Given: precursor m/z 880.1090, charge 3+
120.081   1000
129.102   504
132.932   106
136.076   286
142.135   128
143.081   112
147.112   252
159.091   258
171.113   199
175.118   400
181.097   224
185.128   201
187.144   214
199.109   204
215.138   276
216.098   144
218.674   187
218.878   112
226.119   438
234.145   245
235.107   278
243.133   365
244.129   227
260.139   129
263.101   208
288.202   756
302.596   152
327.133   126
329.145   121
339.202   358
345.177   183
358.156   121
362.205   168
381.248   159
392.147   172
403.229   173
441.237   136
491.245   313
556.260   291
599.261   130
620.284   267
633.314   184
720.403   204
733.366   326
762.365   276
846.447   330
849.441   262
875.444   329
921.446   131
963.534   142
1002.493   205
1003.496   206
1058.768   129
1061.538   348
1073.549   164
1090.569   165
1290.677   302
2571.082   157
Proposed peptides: {"FDEKLEIPTLEDFSQLLEEQSK": 0.99}
Mods: none | Protein: Pyruvate dehydrogenase E1 component (aceE, B4F0Y8) | Observed mass: 2637.305 Da
Peak identities: y1 at 147.112, y2 at 234.145, y3 at 362.205, y4 at 491.245, y5 at 620.284, y6 at 733.366, y7 at 846.447, y9 at 1061.538, y17^2 at 1003.496, b2 at 263.101, b3 at 392.147, b5 at 633.314, b6 at 762.365, b7 at 875.444, b9 at 1073.549, y1-18 at 129.102, y3-17 at 345.177, a2 at 235.107, internal LED at 358.156, internal PTLED at 556.260, Imm-F at 120.081
Likely co-fragmented peptide: AATILAEQLEAFVDLR (2+), giving b2 at 143.081, y1 at 175.118, b3 at 244.129, y2 at 288.202, y3 at 403.229, y6 at 720.403, y7 at 849.441

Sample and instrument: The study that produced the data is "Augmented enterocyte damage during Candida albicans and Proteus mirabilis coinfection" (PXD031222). The study covers Candida albicans and Proteus mirabilis HI4320. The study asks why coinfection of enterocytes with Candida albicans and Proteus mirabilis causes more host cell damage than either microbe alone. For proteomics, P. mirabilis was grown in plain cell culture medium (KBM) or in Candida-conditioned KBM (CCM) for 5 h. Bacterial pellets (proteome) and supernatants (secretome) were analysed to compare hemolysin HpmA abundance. Sample conditions: strain: HI4320; medium: KBM cell culture medium; treatment: none (unconditioned medium); time: 5 h. The protease used was trypsin. For these measurements the instrument was Q Exactive HF.